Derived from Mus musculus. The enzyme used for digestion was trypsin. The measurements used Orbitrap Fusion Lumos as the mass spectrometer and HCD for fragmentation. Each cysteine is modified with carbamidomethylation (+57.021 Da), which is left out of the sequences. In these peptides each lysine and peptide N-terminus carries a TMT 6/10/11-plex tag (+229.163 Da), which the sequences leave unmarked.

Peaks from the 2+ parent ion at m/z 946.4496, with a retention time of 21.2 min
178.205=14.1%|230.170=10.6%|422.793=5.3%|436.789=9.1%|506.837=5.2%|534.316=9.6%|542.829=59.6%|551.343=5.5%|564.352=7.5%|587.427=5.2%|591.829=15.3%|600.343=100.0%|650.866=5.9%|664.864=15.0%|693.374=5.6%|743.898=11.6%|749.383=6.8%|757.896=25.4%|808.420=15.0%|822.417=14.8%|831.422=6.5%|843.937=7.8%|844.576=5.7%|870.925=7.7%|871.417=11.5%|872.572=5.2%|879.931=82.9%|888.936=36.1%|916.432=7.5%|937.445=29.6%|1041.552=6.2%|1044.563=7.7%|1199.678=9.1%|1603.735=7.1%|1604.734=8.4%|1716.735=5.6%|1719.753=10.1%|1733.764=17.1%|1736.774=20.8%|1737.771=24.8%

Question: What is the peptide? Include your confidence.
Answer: KREPDDEGEEDD [99%]

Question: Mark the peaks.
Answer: cleaved tag (230.170) | b1 (587.427) | b6-NH3(2+) (591.829) | b6(2+) (600.343) | b7(2+) (664.864) | b8(2+) (693.374) | b9-NH3(2+) (749.383) | b9(2+) (757.896) | b10(2+) (822.417) | a3 (844.576) | b11-H2O(2+) (870.925) | b11-NH3(2+) (871.417) | b3 (872.572) | b11(2+) (879.931) | precursor-H2O(2+) (937.445) | b6 (1199.678)

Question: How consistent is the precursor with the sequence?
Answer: With a calculated m/z of 946.4497, the error comes to -0.1 ppm.